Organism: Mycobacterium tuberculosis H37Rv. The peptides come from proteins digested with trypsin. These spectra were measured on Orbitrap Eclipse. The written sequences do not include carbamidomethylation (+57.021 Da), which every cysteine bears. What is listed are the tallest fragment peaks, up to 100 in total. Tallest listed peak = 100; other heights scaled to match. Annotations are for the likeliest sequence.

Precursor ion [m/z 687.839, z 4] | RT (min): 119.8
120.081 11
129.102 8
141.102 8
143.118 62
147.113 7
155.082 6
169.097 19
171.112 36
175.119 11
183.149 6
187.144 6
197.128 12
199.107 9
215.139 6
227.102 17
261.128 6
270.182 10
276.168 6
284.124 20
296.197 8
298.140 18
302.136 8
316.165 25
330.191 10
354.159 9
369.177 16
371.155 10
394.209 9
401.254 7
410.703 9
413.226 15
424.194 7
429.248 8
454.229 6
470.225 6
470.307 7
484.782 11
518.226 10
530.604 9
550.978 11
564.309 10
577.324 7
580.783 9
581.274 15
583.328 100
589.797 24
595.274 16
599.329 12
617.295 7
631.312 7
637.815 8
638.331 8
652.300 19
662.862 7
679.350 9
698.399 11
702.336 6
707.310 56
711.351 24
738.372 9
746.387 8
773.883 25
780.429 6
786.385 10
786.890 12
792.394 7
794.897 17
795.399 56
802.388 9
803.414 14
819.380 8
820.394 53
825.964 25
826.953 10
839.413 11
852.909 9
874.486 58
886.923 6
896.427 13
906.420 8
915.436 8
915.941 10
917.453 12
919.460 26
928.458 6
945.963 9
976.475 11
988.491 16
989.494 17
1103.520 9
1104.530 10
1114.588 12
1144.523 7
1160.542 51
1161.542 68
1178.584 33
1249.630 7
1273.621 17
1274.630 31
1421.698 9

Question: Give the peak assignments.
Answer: 147.113 -> y1 +K, 169.097 -> y2^2 +W(+3.99), 394.209 -> y3 +G, 564.309 -> y5 +GL, 711.351 -> y6 +M(+15.99), 839.413 -> y7 +Q, 1178.584 -> y10 +PLE, 589.797 -> y10^2, 1249.630 -> y11 +A, 773.883 -> y14^2 +PEA, 886.923 -> y16^2 +PE, 915.436 -> y17^2 +G, 424.194 -> b5, 261.128 -> b6^2 +P, 707.310 -> b8 +AD, 354.159 -> b8^2, 820.394 -> b9 +L, 410.703 -> b9^2, 919.460 -> b10 +V, 976.475 -> b11 +G, 129.102 -> y1-H2O, 1114.588 -> y10-CH4SO, 1161.542 -> y10-NH3, 580.783 -> y10-H2O^2, 581.274 -> y10-NH3^2, 906.420 -> y17-H2O^2, 802.388 -> b9-H2O, 792.394 -> a9, 270.182 -> int(LVG), 284.124 -> int(PAD), 298.140 -> int(PEA), 369.177 -> int(PEAA), 518.226 -> int(LEQM(+15.99)), 595.274 -> int(PEPEAA), 915.941 -> y17^2 iso1

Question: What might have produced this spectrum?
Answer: THGAGPADLVGPEPEAAPLEQM(+15.99)GLGW(+3.99)K (85%)

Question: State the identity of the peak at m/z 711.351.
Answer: That peak, m/z 711.351, is y6: the last 6 residues (MGLGWK), charge 1+.

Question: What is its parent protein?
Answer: Catalase-peroxidase (katG, P9WIE5), residues 275 to 301.

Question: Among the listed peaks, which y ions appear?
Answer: y1, y2, y3, y5, y6, y7, y10, y11, y14, y16 and y17.